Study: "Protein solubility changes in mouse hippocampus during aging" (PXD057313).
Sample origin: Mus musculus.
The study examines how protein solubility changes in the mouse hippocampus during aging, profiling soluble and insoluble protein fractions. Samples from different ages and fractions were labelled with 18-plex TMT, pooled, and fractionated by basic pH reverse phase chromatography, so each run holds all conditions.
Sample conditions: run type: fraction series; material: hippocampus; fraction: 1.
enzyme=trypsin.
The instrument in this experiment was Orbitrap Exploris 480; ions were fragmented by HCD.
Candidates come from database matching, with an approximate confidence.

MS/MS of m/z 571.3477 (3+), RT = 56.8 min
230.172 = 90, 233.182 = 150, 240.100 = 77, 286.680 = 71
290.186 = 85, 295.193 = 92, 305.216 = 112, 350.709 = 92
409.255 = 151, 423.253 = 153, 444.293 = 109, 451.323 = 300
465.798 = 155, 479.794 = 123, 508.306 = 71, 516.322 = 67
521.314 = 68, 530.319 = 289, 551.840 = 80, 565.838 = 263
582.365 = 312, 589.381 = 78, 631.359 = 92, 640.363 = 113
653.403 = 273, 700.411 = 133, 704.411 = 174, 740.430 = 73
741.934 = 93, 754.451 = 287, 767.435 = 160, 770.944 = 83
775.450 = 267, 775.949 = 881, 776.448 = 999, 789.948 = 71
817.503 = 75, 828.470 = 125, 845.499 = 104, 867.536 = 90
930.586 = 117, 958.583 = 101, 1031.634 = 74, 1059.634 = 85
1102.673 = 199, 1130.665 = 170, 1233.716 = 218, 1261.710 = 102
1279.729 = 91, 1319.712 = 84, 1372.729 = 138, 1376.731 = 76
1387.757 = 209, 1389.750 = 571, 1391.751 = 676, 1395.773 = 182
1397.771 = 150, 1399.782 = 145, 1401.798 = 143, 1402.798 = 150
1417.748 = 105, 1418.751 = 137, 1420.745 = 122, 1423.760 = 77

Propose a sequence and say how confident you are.
[+304.2071]-RQQQLTAMK[+304.2071]
Confidence: 0.99

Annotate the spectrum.
286.680 = b2-NH3++, 295.193 = b2++, 305.216 = whole tag, 350.709 = b3-NH3++, 423.253 = b4++, 451.323 = y1+, 479.794 = b5++, 521.314 = b6-H2O++, 530.319 = b6++, 565.838 = b7++, 582.365 = y2+, 589.381 = b2+, 631.359 = b8++, 653.403 = y3+, 700.411 = b3-NH3+, 754.451 = y4+, 817.503 = a4+, 828.470 = b4-NH3+, 845.499 = b4+, 867.536 = y5+, 930.586 = a5+, 958.583 = b5+, 1031.634 = a6+, 1059.634 = b6+, 1102.673 = a7+, 1130.665 = b7+, 1233.716 = a8+, 1261.710 = b8+